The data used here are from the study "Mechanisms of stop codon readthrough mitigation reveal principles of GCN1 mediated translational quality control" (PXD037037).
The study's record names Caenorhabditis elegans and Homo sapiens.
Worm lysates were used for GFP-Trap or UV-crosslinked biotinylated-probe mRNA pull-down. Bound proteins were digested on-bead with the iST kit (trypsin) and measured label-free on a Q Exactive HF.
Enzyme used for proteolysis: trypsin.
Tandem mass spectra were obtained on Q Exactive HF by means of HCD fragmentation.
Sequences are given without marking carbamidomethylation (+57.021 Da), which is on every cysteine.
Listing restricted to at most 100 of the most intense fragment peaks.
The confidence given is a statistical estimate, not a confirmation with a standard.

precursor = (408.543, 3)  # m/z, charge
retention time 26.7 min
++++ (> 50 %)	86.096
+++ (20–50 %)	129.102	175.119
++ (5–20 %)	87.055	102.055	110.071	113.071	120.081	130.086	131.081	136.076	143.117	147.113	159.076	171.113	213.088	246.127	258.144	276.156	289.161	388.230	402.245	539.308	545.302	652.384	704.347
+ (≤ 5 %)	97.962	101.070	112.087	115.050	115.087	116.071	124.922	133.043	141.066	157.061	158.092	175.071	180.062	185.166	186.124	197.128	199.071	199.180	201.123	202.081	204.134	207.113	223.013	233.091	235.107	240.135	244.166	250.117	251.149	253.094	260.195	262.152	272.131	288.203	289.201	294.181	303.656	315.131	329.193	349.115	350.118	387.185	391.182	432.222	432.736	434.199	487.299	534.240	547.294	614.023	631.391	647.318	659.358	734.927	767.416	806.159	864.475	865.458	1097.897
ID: ASSNPDLHLNR (confident)
PTMs: none
Monoisotopic mass: 1222.6054 Da
Explained intensity: 42%
Bond coverage: 8 of 10
From protein: Tetratricopeptide repeat protein 5 (TTC5, Q8N0Z6)
Measured neutral mass: 1222.607 Da
Peak labels:
- imm. L/I, 86.096
- imm. N, 87.055
- imm. H, 110.071
- imm. R-NH3, 112.087
- a2, 131.081
- b2-H2O, 141.066
- y1-NH3, 158.092
- b2, 159.076
- y1, 175.119
- y2-NH3, 272.131
- y2, 289.161
- y3, 402.245
- y7 2+, 432.736
- y4, 539.308
- y5, 652.384
- y6, 767.416
- y7, 864.475